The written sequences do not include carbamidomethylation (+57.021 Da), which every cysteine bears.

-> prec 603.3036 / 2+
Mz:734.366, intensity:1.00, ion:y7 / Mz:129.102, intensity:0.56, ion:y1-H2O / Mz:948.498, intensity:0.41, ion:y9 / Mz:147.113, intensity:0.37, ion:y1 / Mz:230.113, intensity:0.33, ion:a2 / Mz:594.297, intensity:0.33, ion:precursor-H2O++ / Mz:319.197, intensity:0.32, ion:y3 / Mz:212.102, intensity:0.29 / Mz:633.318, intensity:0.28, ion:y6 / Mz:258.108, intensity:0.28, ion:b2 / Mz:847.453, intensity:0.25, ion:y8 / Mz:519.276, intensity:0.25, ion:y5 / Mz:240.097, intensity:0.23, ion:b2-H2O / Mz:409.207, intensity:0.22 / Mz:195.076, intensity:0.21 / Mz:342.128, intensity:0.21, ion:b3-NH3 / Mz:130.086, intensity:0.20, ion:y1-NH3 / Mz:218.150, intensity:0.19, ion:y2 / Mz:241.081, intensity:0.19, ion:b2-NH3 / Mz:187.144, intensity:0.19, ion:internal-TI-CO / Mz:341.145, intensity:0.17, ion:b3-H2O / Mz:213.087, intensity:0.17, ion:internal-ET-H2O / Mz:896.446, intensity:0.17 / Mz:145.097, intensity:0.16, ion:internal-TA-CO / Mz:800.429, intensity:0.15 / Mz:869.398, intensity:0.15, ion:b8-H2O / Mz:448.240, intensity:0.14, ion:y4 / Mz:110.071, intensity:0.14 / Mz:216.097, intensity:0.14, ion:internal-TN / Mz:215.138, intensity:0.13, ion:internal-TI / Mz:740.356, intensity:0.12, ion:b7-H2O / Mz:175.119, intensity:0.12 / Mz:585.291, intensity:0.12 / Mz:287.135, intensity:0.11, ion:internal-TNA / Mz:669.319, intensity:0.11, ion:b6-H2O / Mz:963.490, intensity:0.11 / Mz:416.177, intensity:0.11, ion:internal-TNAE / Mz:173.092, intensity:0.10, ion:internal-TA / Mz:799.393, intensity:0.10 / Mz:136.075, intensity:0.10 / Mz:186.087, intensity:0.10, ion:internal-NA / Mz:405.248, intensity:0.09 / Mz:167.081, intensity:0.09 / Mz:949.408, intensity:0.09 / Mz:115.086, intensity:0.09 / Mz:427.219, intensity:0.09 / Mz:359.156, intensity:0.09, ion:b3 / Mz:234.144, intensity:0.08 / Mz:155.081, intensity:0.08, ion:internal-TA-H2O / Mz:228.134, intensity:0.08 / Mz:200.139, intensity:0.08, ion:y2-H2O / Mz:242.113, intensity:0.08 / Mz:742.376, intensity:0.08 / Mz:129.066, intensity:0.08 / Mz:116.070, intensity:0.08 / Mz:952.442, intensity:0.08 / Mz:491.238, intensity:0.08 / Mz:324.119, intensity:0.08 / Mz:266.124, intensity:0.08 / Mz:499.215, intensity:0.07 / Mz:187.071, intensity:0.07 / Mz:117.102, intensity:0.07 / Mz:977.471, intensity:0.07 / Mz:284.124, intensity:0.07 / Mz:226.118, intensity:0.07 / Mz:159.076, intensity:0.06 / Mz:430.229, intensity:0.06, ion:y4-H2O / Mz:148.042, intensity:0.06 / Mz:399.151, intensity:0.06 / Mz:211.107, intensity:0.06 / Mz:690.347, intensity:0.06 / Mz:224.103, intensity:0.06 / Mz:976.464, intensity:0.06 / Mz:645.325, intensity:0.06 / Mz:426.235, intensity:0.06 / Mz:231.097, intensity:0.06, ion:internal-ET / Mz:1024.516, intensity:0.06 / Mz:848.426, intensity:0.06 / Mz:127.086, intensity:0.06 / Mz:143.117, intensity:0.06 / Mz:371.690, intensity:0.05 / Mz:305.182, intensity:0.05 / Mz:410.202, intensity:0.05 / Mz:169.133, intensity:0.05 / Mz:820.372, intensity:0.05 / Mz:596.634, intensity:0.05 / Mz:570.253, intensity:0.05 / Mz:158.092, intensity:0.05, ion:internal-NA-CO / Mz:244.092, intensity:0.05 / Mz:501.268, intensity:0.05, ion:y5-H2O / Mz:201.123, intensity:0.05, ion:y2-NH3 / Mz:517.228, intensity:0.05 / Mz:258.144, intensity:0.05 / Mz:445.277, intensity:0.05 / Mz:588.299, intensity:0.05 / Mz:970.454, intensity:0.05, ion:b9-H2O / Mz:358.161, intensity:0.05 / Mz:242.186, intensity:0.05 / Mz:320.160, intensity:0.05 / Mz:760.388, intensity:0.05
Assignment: QETITNAETAK - firm
Modified residues: none
Chemical formula: C49H84N14O21
Theoretical neutral mass: 1204.5935 Da
Mass error: -0.7 ppm
Bonds covered: 9 of 10
Species: Homo sapiens
Neutral mass: 1204.593 Da
Order not shown by the fragments: Q1-E2

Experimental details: Origin (species): Homo sapiens. Fragmentation mode: HCD.